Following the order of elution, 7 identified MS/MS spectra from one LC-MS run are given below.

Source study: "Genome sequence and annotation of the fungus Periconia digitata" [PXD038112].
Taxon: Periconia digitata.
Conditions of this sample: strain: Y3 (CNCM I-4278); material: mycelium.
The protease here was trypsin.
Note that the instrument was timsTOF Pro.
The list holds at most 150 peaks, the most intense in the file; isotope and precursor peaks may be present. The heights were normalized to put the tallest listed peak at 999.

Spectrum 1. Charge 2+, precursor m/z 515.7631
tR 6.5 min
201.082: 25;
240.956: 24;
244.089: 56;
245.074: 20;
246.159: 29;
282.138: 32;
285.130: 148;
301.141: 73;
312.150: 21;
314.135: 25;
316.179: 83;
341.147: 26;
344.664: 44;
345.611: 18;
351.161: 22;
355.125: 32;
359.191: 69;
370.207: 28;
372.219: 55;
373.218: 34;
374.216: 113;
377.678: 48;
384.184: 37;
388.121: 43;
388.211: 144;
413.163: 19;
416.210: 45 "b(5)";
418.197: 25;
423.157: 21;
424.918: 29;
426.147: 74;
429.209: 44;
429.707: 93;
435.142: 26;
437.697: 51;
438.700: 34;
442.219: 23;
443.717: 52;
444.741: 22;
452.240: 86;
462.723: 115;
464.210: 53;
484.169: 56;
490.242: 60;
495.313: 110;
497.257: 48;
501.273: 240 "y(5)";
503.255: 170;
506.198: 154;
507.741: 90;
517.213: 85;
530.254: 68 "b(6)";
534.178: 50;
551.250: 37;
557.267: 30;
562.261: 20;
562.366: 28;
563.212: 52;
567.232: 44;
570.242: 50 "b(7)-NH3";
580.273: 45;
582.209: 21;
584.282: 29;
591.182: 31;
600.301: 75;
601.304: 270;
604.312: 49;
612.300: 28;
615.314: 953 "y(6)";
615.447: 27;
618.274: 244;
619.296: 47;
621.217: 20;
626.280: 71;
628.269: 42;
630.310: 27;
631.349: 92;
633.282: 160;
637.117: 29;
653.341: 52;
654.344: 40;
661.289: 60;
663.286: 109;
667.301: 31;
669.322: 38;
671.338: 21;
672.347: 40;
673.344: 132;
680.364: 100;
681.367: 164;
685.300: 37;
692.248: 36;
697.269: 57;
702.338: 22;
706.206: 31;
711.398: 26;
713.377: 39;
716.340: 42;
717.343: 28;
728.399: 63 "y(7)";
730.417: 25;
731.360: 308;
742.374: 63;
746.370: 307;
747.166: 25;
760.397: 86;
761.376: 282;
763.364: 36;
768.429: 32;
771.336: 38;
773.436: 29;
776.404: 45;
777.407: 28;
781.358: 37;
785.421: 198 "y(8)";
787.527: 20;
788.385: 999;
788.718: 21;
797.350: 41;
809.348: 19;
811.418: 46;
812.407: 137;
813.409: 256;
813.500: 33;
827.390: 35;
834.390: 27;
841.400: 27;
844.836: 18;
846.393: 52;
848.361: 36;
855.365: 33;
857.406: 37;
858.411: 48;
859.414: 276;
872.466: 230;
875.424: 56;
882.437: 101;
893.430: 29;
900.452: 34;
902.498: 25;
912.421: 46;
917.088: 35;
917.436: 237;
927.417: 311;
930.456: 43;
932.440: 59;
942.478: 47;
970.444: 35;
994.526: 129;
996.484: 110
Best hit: ASSGINGAPTR (confidence 0.99)

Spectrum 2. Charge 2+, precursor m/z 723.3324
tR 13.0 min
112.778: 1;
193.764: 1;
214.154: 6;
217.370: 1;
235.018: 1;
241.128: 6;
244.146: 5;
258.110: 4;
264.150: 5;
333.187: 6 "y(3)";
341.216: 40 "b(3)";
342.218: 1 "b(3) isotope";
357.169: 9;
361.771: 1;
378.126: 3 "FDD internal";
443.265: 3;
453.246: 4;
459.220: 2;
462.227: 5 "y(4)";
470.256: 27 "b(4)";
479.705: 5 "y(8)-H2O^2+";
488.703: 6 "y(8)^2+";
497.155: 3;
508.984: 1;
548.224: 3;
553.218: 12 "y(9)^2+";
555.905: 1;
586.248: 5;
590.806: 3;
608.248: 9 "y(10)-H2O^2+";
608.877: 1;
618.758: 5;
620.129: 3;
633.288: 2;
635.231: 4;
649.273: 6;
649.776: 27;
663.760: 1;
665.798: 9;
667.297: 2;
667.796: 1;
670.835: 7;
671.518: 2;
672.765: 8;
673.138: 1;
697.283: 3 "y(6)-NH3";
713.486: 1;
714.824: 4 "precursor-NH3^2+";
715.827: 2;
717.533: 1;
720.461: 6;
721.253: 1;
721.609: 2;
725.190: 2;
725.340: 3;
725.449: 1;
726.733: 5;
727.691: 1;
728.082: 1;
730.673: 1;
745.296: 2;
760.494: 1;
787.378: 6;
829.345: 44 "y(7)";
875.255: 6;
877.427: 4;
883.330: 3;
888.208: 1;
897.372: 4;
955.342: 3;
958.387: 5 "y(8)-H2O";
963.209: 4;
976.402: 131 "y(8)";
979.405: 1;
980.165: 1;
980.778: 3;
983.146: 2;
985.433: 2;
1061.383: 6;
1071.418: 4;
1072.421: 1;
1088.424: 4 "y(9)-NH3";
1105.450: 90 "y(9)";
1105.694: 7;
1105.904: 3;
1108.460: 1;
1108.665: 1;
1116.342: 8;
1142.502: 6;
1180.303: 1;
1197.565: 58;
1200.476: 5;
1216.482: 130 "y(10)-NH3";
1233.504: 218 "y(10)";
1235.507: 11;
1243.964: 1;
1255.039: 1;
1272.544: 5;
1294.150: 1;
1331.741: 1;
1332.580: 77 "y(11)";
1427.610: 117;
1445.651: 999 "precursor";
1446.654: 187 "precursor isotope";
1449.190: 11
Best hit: LVQEFDDHEASR (confidence 0.90)

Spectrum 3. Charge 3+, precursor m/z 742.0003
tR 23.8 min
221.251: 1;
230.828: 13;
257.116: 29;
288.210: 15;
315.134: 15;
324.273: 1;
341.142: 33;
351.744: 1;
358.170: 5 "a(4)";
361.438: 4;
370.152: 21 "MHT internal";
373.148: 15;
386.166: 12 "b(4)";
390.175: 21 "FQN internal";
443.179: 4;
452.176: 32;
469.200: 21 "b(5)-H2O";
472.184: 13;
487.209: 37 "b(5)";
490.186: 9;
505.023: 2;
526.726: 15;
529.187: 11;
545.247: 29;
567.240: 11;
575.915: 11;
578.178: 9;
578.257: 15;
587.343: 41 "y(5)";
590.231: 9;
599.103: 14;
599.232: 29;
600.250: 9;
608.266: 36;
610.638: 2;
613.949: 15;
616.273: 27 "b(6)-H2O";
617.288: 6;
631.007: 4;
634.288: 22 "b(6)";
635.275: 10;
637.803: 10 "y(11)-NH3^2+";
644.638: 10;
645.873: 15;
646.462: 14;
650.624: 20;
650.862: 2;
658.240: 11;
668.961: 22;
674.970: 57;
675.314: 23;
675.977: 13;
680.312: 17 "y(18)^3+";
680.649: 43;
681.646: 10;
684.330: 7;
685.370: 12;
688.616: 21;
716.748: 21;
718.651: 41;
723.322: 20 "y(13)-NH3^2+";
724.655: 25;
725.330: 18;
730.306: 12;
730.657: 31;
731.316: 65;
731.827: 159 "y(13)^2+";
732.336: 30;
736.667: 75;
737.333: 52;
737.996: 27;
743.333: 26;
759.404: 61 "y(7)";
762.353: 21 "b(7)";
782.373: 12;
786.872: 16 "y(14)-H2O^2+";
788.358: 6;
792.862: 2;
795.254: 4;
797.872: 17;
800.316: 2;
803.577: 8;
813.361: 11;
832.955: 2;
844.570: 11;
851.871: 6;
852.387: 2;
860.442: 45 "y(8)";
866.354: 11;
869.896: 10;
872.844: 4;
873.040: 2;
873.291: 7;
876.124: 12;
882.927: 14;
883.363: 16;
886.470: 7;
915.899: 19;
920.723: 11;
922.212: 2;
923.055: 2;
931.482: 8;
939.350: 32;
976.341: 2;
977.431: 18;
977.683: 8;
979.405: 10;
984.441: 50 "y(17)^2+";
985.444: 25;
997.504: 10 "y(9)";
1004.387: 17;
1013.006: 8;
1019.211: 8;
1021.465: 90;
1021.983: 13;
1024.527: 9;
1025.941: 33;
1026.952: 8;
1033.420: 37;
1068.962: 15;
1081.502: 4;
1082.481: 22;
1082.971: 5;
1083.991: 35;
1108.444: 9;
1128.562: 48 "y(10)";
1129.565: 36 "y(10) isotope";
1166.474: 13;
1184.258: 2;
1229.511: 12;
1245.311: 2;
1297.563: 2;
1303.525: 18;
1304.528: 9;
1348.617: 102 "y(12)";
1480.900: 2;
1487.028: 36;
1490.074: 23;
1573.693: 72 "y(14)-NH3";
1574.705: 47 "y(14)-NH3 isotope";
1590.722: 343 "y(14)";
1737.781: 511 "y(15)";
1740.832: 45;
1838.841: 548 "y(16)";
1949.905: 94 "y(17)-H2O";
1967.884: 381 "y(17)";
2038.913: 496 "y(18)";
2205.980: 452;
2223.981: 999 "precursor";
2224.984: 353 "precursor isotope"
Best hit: ANAETFQNGYMHTGDEAVIR (confidence 0.99)

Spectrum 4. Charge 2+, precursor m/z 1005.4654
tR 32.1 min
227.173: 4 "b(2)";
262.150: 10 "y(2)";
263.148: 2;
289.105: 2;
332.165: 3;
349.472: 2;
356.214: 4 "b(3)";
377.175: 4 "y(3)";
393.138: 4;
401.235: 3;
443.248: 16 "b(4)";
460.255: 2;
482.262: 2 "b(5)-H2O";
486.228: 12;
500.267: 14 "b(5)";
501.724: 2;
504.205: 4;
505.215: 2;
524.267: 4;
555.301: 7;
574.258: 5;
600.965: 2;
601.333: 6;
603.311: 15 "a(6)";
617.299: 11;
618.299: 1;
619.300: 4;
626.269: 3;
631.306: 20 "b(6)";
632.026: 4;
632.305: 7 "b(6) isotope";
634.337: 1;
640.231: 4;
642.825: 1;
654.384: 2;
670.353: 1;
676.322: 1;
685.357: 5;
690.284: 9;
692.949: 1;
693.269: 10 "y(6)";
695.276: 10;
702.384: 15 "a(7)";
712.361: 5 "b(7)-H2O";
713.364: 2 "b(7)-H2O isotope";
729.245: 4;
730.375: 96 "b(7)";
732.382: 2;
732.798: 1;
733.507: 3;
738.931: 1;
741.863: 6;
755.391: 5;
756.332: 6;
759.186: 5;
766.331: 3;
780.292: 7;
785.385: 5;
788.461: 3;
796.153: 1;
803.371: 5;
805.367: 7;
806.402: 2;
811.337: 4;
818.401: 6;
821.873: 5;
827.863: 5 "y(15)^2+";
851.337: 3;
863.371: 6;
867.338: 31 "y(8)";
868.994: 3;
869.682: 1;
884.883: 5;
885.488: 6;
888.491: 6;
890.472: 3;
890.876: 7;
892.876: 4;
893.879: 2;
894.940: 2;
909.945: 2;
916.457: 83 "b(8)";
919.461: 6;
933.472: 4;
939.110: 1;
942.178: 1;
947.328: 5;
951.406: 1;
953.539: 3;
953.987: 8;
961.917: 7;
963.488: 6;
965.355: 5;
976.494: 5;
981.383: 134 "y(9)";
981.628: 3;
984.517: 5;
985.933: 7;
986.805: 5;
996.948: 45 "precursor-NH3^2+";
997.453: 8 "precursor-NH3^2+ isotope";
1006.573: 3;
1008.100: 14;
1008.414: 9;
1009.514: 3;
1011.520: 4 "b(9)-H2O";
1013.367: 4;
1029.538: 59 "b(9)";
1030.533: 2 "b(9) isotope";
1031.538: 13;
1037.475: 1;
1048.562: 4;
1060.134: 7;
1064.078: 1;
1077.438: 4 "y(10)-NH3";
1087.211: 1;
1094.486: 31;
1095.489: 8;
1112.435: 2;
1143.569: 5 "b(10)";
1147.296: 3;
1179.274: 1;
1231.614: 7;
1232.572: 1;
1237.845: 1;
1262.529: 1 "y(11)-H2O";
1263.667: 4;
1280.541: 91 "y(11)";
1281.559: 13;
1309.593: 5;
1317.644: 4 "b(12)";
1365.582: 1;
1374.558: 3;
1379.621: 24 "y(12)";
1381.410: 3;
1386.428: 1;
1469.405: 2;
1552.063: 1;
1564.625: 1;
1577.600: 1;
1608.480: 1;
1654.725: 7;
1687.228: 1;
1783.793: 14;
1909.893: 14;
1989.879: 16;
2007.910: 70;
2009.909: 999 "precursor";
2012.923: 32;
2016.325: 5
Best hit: LIESGMVWINSSNDSDSR (confidence 0.90)

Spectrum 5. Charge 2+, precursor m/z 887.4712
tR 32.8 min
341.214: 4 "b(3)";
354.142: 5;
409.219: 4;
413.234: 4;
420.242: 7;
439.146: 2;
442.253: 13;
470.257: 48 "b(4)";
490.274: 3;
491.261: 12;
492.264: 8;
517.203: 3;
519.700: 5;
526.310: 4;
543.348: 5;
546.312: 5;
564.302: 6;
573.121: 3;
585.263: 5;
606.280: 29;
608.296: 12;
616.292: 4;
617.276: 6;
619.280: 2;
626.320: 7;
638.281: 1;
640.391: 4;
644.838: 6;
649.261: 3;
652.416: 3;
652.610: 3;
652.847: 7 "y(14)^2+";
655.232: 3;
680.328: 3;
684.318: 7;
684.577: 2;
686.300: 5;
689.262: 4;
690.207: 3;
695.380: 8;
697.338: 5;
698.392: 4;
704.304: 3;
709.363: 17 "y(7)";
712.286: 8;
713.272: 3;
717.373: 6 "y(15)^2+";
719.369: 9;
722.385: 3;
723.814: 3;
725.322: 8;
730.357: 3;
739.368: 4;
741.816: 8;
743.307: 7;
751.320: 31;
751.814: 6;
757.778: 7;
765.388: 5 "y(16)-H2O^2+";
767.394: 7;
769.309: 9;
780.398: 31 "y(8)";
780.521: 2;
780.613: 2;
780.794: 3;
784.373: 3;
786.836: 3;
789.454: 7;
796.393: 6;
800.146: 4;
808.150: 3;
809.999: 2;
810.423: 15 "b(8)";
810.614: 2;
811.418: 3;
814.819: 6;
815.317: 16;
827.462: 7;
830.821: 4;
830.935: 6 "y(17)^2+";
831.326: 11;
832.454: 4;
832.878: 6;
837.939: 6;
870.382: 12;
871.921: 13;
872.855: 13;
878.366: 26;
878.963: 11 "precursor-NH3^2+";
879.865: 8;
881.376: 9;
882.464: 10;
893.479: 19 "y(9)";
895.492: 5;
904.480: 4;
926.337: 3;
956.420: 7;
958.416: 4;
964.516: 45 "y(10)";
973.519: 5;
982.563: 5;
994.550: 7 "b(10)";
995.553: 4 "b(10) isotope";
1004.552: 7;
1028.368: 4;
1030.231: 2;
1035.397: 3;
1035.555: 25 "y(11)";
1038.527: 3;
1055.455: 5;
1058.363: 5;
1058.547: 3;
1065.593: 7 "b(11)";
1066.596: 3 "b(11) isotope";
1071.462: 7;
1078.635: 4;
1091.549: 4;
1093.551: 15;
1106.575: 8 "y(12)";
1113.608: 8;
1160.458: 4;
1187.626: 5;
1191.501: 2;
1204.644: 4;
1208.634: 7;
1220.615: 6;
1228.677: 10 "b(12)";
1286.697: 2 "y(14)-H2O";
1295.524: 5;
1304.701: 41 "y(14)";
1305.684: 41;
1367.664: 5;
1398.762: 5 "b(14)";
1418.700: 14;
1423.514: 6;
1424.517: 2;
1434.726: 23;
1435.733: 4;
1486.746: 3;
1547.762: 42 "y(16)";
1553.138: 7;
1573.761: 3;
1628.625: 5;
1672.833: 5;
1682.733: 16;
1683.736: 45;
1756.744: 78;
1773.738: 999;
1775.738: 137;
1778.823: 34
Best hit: IINEPTAAAIAYGLGSGR (confidence 0.90)

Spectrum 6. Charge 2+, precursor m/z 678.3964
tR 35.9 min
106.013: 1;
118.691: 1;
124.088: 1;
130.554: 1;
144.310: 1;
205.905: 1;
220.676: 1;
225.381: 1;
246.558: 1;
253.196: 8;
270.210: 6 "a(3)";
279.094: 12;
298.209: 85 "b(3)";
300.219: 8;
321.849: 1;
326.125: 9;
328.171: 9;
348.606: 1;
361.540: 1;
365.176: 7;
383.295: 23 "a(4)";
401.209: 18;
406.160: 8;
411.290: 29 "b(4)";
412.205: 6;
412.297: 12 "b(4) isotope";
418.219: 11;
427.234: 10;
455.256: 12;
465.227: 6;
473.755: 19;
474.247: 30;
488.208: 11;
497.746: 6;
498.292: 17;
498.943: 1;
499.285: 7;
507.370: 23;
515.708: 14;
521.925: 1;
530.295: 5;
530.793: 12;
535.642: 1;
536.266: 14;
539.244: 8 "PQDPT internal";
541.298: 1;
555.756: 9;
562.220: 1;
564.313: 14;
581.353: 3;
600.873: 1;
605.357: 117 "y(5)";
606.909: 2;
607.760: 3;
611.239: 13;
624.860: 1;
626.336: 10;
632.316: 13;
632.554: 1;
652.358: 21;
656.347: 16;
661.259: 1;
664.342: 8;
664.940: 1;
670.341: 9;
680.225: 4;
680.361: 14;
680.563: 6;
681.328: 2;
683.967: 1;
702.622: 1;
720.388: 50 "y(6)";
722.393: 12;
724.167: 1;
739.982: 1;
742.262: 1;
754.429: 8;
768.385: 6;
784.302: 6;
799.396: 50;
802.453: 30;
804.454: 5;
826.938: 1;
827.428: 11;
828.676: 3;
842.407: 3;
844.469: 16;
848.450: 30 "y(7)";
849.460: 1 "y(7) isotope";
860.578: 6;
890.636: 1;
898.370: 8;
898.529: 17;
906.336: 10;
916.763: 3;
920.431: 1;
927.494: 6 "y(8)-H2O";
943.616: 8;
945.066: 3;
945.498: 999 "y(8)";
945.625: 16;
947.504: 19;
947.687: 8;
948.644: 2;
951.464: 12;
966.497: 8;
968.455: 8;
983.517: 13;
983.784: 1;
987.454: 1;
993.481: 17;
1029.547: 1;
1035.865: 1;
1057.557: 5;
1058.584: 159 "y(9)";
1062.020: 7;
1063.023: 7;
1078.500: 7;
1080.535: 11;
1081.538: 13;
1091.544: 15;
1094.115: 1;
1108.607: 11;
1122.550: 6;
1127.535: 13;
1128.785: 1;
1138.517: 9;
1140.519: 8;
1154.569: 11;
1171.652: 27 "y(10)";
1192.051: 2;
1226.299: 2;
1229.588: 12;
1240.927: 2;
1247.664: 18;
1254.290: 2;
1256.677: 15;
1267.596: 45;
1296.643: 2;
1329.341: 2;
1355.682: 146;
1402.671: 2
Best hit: LAIIPQDPTLFK (confidence 0.99)

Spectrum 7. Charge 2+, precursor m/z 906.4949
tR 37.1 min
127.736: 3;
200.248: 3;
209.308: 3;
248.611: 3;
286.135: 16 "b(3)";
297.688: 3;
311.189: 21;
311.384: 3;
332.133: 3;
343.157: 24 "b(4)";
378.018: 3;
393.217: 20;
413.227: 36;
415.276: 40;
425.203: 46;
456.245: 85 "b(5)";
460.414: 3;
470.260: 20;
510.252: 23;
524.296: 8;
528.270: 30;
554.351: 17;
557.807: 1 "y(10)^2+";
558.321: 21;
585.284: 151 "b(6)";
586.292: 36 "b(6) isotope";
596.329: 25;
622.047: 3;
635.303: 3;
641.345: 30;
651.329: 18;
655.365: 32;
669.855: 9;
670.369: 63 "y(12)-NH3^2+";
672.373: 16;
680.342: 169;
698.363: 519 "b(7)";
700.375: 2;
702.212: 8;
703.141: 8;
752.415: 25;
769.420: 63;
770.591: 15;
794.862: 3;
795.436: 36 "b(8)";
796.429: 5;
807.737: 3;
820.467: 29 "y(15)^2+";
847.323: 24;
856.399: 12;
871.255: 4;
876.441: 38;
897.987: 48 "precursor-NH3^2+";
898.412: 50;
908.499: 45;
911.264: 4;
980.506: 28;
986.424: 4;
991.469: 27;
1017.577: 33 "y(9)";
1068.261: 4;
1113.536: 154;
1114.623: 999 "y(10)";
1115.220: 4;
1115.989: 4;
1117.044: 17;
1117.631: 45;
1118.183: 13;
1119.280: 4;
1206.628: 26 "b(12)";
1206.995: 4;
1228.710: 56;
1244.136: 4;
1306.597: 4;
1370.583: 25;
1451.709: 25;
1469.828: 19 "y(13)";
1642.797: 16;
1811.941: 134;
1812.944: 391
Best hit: GDLGIEIPPSQVFIAQK (confidence 0.99)